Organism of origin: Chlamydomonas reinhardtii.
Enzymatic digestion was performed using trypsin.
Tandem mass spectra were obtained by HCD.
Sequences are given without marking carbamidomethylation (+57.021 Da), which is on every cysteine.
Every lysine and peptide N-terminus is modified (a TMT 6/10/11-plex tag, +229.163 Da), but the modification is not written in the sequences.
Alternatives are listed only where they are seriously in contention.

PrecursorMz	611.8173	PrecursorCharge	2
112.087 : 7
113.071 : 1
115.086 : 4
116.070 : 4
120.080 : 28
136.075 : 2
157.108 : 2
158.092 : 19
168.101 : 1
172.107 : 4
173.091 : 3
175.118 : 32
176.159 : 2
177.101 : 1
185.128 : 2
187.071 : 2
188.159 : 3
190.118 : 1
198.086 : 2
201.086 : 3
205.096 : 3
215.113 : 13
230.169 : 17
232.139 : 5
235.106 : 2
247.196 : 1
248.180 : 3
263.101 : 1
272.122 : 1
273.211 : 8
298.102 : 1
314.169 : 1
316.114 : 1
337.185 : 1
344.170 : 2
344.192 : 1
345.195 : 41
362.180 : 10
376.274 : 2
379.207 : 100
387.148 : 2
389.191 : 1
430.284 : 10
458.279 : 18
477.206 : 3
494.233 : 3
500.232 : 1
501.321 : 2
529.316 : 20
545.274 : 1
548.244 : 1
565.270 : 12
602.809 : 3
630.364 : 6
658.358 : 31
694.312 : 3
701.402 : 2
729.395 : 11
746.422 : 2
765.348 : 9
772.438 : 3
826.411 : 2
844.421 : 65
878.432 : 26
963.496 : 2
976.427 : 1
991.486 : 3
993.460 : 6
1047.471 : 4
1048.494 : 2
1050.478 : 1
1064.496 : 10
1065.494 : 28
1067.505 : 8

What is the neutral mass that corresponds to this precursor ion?
Evaluating 2 × (m/z − 1.00728) gives 1221.620 Da.

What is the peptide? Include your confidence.
DIAEADFGR [0.99]

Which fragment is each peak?
112.087 imm(R-NH3)
120.080 imm(F)
157.108 y1-H2O
158.092 y1-NH3
173.091 int AE-CO
175.118 y1
177.101 int FG-CO
185.128 int IA
187.071 int AD
201.086 int AE
205.096 int FG
215.113 y2-NH3
230.169 cleaved tag
232.139 y2
235.106 int DF-CO
263.101 int DF
272.122 int AEA
298.102 int EAD-H2O
314.169 int IAE
316.114 int EAD
345.195 b1
362.180 y3-NH3
379.207 y3
387.148 int AEAD
430.284 a2
458.279 b2
477.206 y4-NH3
494.233 y4
501.321 a3
529.316 b3
548.244 y5-NH3
565.270 y5
602.809 parent-H2O^2+
630.364 a4
658.358 b4
694.312 y6
701.402 a5
729.395 b5
765.348 y7
826.411 b6-H2O
844.421 b6
878.432 y8
963.496 a7
991.486 b7

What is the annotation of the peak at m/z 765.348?
Peak at m/z 765.348, assigned y7: the last 7 residues (AEADFGR), charge 1+.

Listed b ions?
b1, b2, b3, b4, b5, b6 and b7.

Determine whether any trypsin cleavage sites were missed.
Zero.

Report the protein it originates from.
Adenosylhomocysteinase (CHLRE_03g204250v5, A8IXE0), residues 17 to 25.